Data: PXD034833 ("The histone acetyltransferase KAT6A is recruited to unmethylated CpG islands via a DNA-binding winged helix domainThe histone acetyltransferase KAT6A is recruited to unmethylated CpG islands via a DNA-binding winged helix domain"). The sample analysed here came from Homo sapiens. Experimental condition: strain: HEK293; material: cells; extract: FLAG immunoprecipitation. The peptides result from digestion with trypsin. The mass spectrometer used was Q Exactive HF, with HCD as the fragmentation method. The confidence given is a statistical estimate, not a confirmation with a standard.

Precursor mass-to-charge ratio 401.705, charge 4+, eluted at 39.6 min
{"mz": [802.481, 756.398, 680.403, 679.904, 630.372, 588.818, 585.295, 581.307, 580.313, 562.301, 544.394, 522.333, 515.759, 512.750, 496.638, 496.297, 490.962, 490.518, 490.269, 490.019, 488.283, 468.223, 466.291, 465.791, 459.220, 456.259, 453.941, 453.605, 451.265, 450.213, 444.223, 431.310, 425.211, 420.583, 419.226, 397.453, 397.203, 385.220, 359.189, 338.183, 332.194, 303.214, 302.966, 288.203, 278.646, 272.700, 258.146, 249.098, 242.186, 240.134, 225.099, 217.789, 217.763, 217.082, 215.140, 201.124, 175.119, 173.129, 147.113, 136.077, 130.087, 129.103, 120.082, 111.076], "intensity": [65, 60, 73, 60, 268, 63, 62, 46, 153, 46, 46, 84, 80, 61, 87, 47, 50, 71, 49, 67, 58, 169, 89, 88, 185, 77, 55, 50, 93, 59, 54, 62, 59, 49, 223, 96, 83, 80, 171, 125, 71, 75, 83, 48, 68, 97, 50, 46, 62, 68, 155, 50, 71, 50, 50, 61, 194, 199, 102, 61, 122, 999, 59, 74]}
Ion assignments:
ion	m/z
y1	147.11
y3	332.19
y4	419.23
y5++	278.65
y7	756.40
y8++	444.22
y9++	512.75
b2	225.10
b3	338.18
b4	451.27
b5	580.31
b6++	359.19
b8++	468.22
y1-H2O	129.10
y1-NH3	130.09
y2-NH3	258.15
b5-H2O	562.30
b8-H2O++	459.22
b9-H2O++	515.76
precursor-H2O++++	397.20
precursor-NH3++++	397.45
Putative IDs: {"HSLLEHMSLHSGQK": "almost certain, 99%"}
Modified residues: none
Molecular formula: C68H110N22O21S
Monoisotopic mass: 1602.7937 Da
Intensity explained: 50%
Bond coverage: 11 of 13
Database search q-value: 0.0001
Protein: Zinc finger and BTB domain-containing protein 24 (ZBTB24, O43167)
Residues: 363-376
Organism: Homo sapiens